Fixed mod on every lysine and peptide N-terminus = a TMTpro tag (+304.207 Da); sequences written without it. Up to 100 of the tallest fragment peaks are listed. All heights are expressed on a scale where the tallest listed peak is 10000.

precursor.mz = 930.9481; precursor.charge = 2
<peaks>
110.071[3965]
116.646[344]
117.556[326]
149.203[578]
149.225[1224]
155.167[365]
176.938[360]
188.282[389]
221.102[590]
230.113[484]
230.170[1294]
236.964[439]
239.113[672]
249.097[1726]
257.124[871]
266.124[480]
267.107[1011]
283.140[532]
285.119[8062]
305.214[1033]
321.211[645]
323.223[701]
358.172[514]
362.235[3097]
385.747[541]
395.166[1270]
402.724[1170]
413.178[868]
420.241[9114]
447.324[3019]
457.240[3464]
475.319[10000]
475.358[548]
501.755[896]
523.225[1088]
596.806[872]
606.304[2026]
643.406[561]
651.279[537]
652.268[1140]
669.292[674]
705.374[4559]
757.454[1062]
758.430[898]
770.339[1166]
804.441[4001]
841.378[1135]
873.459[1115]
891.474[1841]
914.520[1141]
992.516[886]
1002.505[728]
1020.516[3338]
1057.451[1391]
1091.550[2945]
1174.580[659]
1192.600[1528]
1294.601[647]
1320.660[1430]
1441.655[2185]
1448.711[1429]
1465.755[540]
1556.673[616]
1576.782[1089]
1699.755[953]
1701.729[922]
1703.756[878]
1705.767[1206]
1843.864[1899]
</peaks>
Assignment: DGEVVSEATQQQHE (99%)
Matched intensity: 59%; Backbone bonds with an ion: 11 of 13; Taxon: Mus musculus; Cleavage: one end was not made by the enzyme; Stretches of unproven order: G2-E3, H13-E14
Fragment assignments: 110.071 imm. H; 230.113 internal-TQ; 257.124 internal-QQ; 266.124 internal-QH; 267.107 y_2-H2O; 285.119 y_2; 305.214 whole tag; 358.172 internal-TQQ; 395.166 y_3-H2O; 413.178 y_3; 420.241 b_1; 523.225 y_4-H2O; 606.304 b_3; 651.279 y_5-H2O; 652.268 y_5-NH3; 669.292 y_5; 705.374 b_4; 770.339 y_6; 804.441 b_5; 841.378 y_7; 873.459 b_6-H2O; 891.474 b_6; 992.516 a_7; 1002.505 b_7-H2O; 1020.516 b_7; 1057.451 y_9; 1091.550 b_8; 1174.580 b_9-H2O; 1192.600 b_9; 1320.660 b_10; 1441.655 y_13; 1448.711 b_11; 1576.782 b_12

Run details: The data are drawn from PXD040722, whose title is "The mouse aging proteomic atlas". Origin (species): Mus musculus. Conditions of this sample: strain: C57BL/6J; genotype: wild type; mixed in run: ages 6, 15, 24 and 30 months. Proteins were subjected to digestion with trypsin. Instrument = Orbitrap Fusion Lumos.